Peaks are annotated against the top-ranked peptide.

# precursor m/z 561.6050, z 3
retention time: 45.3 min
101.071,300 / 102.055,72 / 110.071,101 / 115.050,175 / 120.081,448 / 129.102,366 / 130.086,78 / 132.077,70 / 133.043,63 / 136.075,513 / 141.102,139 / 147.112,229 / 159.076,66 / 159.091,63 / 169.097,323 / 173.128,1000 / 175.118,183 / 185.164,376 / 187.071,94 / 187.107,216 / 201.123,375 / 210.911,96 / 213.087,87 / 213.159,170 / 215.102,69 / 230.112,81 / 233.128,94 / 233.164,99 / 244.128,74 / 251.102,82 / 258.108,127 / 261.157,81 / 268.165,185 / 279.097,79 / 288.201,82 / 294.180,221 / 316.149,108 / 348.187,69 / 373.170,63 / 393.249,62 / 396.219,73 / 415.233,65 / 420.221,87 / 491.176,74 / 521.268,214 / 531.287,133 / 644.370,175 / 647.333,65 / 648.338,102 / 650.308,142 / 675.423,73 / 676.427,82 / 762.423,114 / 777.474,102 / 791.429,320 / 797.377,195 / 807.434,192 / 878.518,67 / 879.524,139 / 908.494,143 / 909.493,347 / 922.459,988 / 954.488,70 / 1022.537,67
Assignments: imm(Q) (101.071), imm(E) (102.055), imm(F) (120.081), a2+ (159.076), y1+ (175.118), b2+ (187.071), a3+ (230.112), b3+ (258.108), y4+ (420.221), y5+ (521.268), y6+ (650.308), y7+ (797.377)
Potential peptides: {"ADALTAGASQFETSASR": "probable, 90%"}
Modifications: none; Elemental formula: C69H111N21O28; Explained intensity: 18%; Backbone bonds with an ion: 7 of 16; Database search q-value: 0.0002; From protein: Vesicle-associated membrane protein 3-like (LOC116304659, A0A6P8ITE9); Residues: 41-57; Observed mass: 1681.793 Da

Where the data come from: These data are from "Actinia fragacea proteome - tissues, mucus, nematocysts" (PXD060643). Organism(s): Actinia fragacea. Enzymatic digestion was performed using trypsin. Run on Q Exactive HF.